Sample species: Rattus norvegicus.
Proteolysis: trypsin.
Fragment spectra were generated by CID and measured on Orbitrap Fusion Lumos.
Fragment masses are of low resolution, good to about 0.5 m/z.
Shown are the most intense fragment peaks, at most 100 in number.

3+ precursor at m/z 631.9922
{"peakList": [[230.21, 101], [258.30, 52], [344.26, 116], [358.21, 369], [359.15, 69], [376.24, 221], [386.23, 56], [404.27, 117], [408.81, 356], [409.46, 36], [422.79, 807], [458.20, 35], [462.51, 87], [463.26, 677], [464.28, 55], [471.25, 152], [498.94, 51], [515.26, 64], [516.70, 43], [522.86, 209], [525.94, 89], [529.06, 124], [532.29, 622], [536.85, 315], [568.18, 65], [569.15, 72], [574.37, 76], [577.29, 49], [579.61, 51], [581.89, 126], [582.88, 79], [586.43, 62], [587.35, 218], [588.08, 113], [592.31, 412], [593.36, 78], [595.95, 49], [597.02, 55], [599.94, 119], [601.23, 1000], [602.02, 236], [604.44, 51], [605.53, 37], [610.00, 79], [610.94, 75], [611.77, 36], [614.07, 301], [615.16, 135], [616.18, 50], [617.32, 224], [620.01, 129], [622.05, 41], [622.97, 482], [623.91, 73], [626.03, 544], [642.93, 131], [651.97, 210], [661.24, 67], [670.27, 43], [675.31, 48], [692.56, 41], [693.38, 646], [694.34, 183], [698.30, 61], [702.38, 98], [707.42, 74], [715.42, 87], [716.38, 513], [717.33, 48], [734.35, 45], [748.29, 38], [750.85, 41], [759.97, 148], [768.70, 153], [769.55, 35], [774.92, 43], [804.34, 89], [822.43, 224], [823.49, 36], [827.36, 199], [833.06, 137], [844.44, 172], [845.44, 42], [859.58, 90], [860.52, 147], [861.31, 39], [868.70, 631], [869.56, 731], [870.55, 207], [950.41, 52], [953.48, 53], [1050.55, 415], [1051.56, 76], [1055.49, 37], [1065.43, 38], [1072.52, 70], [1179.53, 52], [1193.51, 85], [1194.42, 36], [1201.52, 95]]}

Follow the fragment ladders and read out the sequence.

Charge 3+ and m/z 631.9922 put the neutral mass of the precursor at 1892.955 Da.

y series, reading in from the C-terminus, initial value water plus a proton (19.018):
y1 376.24: +357.22 = K(+229.16)
y2 463.26: +87.02 = S
y3 592.31: +129.05 = E
y4 693.38: +101.07 = T
y5 822.43: +129.05 = E
y6 953.48: +131.05 = M
y7 1050.55: +97.07 = P
y8 1179.53: +128.98 = E
End of the y ladder to MH+: 714.43 = a gap (could be K(+229.16) + Q, after taking off the terminal +229.16, in either order)

b series, N-terminal end first, starting from the mass of a proton (1.007):
b2 515.26: +514.25 = a gap (could be E + R, or V + W, after taking off the terminal +229.16, in either order)
b3 586.43: +71.17 = A
b4 715.42: +128.99 = E
b5 844.44: +129.02 = E
b7 1072.52: +228.08 = a gap (could be D + L/I, or E + V, or M + P, or N + N, in either order)
b8 1201.52: +129.00 = E

Together the steps give {514.25}AEEPMETESK(tmt), with each open stretch written as its mass.

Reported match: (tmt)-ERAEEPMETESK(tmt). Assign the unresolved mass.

514.25 Da is (tmt)-ER, whose residues add up to 514.307.
The peptide's calculated mass is 1892.956 Da.

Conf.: secure
Fragment assignments: [(358.21, "y1-H2O or b4++"), (376.24, "y1"), (422.79, "b5++"), (463.26, "y2"), (464.28, "y2 isotope"), (471.25, "b6++"), (515.26, "b2"), (525.94, "y7++"), (536.85, "b7++"), (574.37, "y3-H2O"), (586.43, "b3"), (592.31, "y3"), (593.36, "y3 isotope"), (601.23, "b8++"), (626.03, "parent-H2O+++"), (642.93, "b9-H2O++"), (651.97, "b9++"), (693.38, "y4"), (694.34, "y4 isotope"), (698.30, "b4-NH3"), (715.42, "b4"), (716.38, "b10++"), (759.97, "b11++"), (768.70, "y11++"), (804.34, "y5-H2O"), (822.43, "y5"), (823.49, "y5 isotope"), (827.36, "b5-NH3"), (844.44, "b5"), (845.44, "b5 isotope"), (953.48, "y6"), (1050.55, "y7"), (1051.56, "y7 isotope"), (1055.49, "b7-NH3"), (1072.52, "b7"), (1179.53, "y8"), (1201.52, "b8")]